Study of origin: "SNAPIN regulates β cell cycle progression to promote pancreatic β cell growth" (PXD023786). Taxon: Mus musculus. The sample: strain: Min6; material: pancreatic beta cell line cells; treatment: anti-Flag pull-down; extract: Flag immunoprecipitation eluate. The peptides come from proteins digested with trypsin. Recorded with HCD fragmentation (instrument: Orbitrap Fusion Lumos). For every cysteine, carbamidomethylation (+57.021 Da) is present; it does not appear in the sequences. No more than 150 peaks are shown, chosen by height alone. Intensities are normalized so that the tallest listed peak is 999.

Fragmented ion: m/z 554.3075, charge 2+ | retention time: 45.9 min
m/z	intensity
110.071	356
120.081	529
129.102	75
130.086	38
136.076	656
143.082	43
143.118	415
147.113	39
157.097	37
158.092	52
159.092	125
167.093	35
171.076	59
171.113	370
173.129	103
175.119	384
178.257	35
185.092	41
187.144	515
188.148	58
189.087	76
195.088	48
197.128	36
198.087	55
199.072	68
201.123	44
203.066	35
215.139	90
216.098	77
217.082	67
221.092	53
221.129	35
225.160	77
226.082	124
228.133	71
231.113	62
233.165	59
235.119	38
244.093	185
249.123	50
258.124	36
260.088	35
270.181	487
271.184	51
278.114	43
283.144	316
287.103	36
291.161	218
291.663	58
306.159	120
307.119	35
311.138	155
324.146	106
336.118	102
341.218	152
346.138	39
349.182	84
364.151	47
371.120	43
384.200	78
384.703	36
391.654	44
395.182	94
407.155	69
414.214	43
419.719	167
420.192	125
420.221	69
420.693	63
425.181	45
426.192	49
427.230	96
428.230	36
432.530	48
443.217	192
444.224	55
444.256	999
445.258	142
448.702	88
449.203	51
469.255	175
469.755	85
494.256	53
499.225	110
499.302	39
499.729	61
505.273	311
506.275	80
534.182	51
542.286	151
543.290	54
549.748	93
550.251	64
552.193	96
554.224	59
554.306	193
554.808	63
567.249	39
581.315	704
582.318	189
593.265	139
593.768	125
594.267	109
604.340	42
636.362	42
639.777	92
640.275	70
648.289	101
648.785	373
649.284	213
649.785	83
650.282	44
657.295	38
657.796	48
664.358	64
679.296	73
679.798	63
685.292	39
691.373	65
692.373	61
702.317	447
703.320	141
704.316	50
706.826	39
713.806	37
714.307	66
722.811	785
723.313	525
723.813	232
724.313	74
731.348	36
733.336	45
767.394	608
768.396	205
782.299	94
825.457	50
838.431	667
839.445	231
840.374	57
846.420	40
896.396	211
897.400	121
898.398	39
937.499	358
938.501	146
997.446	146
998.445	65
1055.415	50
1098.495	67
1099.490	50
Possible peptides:
1. GIVAWHPTAR (very high, 99%)
Chemical formula: C51H78N16O12; Calculated monoisotopic mass: 1106.5985 Da; Mass error: +1.7 ppm; Bonds covered: 6 of 9; Source protein: Coronin-1C (Coro1c, Q9WUM4); Position in protein: 134-143; Taxon: Mus musculus; Specificity: one end was not made by the enzyme; Residues whose order the peaks leave open: G1-I2, P7-A9
Matched peaks: 110.071 [imm H], 143.118 [a2], 158.092 [y1-NH3], 159.092 [imm W], 171.113 [b2], 175.119 [y1], 235.119 [internal HP], 258.124 [internal AW], 270.181 [b3], 271.184 [b3+i], 291.161 [y5²⁺], 291.663 [y5²⁺+i], 324.146 [internal WH], 341.218 [b4], 384.200 [y6²⁺], 384.703 [y6²⁺+i], 395.182 [internal AWH], 419.719 [y7²⁺], 420.221 [y7²⁺+i], 427.230 [y4-NH3], 428.230 [y4-NH3+i], 444.256 [y4], 445.258 [y4+i], 469.255 [y8²⁺], 469.755 [y8²⁺+i], 554.306 [precursor²⁺], 554.808 [precursor²⁺+i], 581.315 [y5], 582.318 [y5+i], 636.362 [a6], 664.358 [b6], 767.394 [y6], 768.396 [y6+i], 838.431 [y7], 937.499 [y8], 938.501 [y8+i]